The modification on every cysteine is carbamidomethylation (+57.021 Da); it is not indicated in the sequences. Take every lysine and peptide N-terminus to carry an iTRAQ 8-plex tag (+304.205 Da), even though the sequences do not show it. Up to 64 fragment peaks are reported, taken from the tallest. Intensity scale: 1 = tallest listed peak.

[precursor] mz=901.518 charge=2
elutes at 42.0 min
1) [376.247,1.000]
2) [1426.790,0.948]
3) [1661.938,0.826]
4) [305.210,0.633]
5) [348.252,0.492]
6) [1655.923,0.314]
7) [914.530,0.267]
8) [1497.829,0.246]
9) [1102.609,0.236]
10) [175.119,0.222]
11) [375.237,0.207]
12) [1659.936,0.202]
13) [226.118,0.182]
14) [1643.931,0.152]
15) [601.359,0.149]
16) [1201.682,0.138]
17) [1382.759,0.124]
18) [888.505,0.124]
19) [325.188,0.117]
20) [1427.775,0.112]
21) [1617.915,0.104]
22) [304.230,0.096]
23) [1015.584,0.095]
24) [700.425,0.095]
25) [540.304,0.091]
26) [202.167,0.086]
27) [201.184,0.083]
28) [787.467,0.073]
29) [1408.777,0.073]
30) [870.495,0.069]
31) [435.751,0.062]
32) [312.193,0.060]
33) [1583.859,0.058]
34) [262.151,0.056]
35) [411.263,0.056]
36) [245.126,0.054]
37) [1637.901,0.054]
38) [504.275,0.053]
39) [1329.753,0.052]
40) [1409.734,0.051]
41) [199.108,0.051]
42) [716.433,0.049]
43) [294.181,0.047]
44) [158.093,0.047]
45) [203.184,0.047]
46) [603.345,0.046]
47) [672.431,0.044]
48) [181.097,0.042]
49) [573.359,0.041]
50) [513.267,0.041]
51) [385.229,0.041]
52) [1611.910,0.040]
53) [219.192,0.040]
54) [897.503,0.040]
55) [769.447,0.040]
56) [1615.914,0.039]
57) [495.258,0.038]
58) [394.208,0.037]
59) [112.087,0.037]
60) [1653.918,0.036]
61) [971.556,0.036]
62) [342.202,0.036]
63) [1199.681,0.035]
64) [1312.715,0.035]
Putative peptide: APQVSTPTLVEISR (confidence 0.99)
Formula: C72[13C]7H136N21[15N]O25
Theoretical neutral mass: 1801.0252 Da
Backbone bonds with an ion: 12 of 13
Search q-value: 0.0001
Peak annotations:
ion	m/z
y1	175.12
y2	262.15
y3	375.24
y4	504.28
y5	603.35
y6	716.43
y8	914.53
y9	1015.58
y10	1102.61
y11	1201.68
y12	1329.75
y13	1426.79
b1	376.25
b3	601.36
b4	700.43
b5	787.47
b6	888.51
b9	1199.68
y1-NH3	158.09
y2-NH3	245.13
y8-NH3	897.50
y12-NH3	1312.72
y13-H2O	1408.78
b5-H2O	769.45
b6-H2O	870.50
a1	348.25
a3	573.36
a4	672.43
TP-H2O internal	181.10
TP internal	199.11
PQ internal	226.12
PTL-H2O internal	294.18
PTL internal	312.19
PQV internal	325.19
LVE internal	342.20
PTLV internal	411.26
PQVST internal	513.27
PTLVE internal	540.30
Imm-R-NH3	112.09
whole tag	305.21

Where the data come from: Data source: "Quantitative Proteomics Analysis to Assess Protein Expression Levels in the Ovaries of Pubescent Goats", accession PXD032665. The sample under study is from Capra hircus. Sample details: strain: Anhui white goat; material: ovary; itraq mix: prepubertal and pubertal ovaries. The proteins underwent trypsin digestion. Recorded on Q Exactive HF.